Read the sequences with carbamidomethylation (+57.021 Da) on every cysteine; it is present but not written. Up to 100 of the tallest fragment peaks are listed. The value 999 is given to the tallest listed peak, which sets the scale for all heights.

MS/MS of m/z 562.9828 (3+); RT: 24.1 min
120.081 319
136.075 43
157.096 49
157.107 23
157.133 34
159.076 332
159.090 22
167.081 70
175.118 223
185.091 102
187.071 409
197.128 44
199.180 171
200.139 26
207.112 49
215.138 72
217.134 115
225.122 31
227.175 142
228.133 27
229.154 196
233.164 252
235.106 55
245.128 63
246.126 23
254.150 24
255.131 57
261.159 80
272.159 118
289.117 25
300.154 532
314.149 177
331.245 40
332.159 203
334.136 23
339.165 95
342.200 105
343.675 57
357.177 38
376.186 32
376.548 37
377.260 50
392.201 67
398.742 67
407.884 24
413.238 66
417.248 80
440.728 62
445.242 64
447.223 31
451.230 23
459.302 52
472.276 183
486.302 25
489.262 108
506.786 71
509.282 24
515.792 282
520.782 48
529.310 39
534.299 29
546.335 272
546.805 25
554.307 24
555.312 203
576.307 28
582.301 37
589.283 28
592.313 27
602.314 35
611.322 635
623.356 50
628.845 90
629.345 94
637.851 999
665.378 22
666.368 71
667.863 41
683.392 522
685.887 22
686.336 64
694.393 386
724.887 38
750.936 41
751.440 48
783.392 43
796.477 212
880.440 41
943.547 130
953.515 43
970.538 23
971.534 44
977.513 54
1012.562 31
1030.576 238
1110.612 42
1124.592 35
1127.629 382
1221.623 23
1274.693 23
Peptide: DAILFPSFIHSQK(me2)R
Estimated confidence: 60%
Could also be: DALLFPSFIHSQK(me2)R, 25%
The I/L forms fit the peaks equally well.
Neutral mass: 1685.927 Da
Ion assignments for the leading candidate:
immonium F	120.081
int. PS-28	157.096
y1-18	157.107
a2	159.076
int. PS-18	167.081
y1	175.118
int. PS	185.091
b2	187.071
int. IL-28	199.180
int. SF-28	207.112
int. FP-28	217.134
int. IL	227.175
int. LF-28	233.164
int. SF	235.106
int. FP	245.128
int. LF	261.159
a3	272.159
b3	300.154
int. FPS-18	314.149
y2	331.245
int. FPS	332.159
y5^2	342.200
y6^2	398.742
b4	413.238
int. LFPS	445.242
y3	459.302
y7^2	472.276
y8-18^2	506.786
int. HSQK(me2)	509.282
y8^2	515.792
y4-17	529.310
y4	546.335
y9-18^2	555.312
int. PSFIH	582.301
y10-18^2	628.845
y10-17^2	629.345
y10^2	637.851
y5-18	665.378
y5-17	666.368
y5	683.392
y11-17^2	685.887
y11^2	694.393
y12^2	750.936
y12^2 iso1	751.440
y6	796.477
y7	943.547
y8-18	1012.562
y8	1030.576
y9-17	1110.612
y9	1127.629
y10	1274.693

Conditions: organism=Mus musculus. Recorded for this sample: strain: C57BL/6; material: liver; health: healthy adult male; extract: tryptic and Lys-C peptides; mix: light and heavy dimethyl-labelled liver digest 1:1. Proteolysis: trypsin. MS used: Q Exactive.